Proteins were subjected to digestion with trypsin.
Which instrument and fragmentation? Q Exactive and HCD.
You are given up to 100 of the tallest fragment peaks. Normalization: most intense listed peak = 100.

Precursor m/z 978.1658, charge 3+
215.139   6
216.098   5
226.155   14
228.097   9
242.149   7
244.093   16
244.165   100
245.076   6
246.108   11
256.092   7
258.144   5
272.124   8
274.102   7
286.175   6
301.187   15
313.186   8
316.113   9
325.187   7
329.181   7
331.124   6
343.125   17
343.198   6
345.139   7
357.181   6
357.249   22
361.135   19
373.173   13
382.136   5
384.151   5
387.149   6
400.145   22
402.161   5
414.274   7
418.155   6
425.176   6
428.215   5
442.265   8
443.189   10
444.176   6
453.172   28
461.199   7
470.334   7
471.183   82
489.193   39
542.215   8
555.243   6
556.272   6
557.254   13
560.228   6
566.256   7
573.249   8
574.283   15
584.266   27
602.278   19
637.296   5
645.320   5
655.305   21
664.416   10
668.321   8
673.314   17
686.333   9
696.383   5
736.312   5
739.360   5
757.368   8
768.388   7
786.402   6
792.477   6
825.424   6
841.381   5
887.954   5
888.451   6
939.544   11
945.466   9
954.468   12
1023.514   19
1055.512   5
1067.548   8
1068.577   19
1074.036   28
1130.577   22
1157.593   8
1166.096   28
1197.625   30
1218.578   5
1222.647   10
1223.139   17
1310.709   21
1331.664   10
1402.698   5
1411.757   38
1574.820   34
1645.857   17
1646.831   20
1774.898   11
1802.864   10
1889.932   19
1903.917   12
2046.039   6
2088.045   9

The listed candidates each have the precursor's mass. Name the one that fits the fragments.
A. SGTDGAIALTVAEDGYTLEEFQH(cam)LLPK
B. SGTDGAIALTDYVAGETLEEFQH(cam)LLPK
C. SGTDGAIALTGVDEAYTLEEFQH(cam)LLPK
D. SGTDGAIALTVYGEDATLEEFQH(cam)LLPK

Chosen: C (SGTDGAIALTGVDEAYTLEEFQH(cam)LLPK). Matched b and y ions stand at 24 for A, 23 for B, 28 for C and 23 for D.

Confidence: 90%
Identified fragments: {"244.17": "y2", "471.18": "b6-H2O", "489.19": "b6", "1411.76": "y11", "1574.82": "y12", "1197.63": "y9", "1166.10": "y20^2+", "1074.04": "y18^2+", "584.27": "b7-H2O", "400.15": "b5-H2O", "357.25": "y3", "1130.58": "y19^2+", "655.31": "b8-H2O", "1310.71": "y10", "361.14": "b4", "1068.58": "y8", "602.28": "b7", "1023.51": "y17^2+", "1889.93": "y15", "1223.14": "y21^2+ iso1", "1645.86": "y13", "673.31": "b8", "343.13": "b4-H2O", "244.09": "int DGA", "574.28": "a7", "226.16": "y2-H2O", "373.17": "int TGVD", "939.54": "y7", "1774.90": "y14", "246.11": "b3", "1222.65": "y21^2+", "664.42": "y5", "316.11": "int DEA", "228.10": "b3-H2O", "945.47": "y15^2+", "272.12": "int GVD", "313.19": "int GAIA", "1157.59": "y20-NH3^2+", "470.33": "y4", "242.15": "int GAI", "256.09": "int GTD-H2O", "768.39": "b9-H2O", "274.10": "int GTD", "461.20": "a6", "345.14": "int TDGA", "792.48": "y6", "418.16": "b5", "331.12": "int GTDG", "888.45": "y14^2+ iso1", "215.14": "int LT", "245.08": "int DE", "786.40": "b9", "343.20": "int ALTG", "286.18": "int ALT", "645.32": "a8", "887.95": "y14^2+", "258.14": "int TGV"}